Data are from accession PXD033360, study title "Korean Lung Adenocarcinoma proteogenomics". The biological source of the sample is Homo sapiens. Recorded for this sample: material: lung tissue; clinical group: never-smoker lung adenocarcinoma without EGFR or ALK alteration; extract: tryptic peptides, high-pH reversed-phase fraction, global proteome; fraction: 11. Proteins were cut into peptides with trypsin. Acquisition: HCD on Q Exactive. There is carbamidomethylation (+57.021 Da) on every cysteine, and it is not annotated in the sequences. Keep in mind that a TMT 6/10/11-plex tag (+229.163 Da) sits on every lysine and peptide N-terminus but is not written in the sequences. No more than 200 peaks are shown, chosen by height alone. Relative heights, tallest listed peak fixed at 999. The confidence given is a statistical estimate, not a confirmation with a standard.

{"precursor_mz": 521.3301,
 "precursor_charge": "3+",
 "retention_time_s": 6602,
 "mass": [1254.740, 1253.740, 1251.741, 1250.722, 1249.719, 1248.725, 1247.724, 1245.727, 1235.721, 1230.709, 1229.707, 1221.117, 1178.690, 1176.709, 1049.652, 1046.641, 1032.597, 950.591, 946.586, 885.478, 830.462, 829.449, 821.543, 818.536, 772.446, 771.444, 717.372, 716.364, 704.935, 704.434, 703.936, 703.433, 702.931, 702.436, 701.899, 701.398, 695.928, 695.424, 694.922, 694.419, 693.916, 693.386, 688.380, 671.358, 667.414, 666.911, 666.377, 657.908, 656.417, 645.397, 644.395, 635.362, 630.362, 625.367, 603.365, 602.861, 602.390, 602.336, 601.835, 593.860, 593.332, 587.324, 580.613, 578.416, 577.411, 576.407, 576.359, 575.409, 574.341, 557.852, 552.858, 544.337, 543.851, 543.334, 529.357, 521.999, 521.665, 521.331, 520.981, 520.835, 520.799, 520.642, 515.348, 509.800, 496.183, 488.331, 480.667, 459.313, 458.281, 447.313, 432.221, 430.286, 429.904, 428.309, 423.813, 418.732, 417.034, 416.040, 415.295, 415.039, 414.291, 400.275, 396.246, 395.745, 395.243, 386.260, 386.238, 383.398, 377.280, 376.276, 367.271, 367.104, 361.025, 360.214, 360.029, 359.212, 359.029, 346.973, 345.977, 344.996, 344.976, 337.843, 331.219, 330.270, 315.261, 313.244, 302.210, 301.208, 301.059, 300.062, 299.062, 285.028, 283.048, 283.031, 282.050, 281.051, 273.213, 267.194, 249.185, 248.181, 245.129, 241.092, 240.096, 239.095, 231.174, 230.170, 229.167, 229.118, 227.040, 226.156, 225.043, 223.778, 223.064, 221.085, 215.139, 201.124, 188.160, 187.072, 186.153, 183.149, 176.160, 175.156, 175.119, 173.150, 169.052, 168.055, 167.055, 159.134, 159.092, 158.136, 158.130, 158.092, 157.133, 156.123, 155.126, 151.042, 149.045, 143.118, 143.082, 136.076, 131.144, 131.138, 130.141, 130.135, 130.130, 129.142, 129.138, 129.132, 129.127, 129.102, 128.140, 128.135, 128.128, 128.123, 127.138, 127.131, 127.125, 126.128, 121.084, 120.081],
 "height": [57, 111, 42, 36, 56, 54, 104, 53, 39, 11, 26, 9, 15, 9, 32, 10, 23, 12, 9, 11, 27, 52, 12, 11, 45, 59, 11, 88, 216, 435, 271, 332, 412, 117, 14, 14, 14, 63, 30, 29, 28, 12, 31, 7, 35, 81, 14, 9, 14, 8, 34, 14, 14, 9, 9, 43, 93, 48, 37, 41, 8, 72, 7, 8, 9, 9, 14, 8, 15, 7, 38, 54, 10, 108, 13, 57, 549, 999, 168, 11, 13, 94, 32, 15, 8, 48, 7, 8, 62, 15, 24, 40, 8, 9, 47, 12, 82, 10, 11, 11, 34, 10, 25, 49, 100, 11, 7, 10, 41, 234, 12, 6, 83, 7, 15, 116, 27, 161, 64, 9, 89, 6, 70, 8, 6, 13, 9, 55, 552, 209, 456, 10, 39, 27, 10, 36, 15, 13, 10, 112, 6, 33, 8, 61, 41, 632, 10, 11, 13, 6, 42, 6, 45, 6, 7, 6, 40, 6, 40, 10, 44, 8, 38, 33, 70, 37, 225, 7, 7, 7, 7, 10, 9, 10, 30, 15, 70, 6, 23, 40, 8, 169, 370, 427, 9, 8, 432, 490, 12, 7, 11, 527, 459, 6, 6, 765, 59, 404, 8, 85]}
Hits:
1. EVEELKK	leaning, 70%
2. ELDELKK	doubtful, 10%
3. EVEEKIK	doubtful, 10%
Neutral mass: 1560.968 Da
Peak assignments (first sequence): tag reporter = 126.128; tag reporter = 127.125; tag reporter = 127.131; tag reporter = 127.138; tag reporter = 128.123; tag reporter = 128.128; tag reporter = 128.135; tag reporter = 128.140; tag reporter = 129.127; tag reporter = 129.132; tag reporter = 129.138; tag reporter = 129.142; tag reporter = 130.130; tag reporter = 130.135; tag reporter = 130.141; tag reporter = 131.138; tag reporter = 131.144; whole tag = 230.170; whole tag isotope = 231.174; a1 = 331.219; b1 = 359.212; b1 isotope = 360.214; y2++ = 367.271; y1 = 376.276; y1 isotope = 377.280; y3++ = 423.813; a2 = 430.286; b2 = 458.281; y4++ = 488.331; precursor+++ = 521.331; precursor+++ isotope = 521.665; precursor+++ 2nd isotope = 521.999; y5-H2O++ = 543.851; y5++ = 552.858; b3 = 587.324; b6++ = 593.860; y6++ = 602.390; b4 = 716.364; b4 isotope = 717.372; b5 = 829.449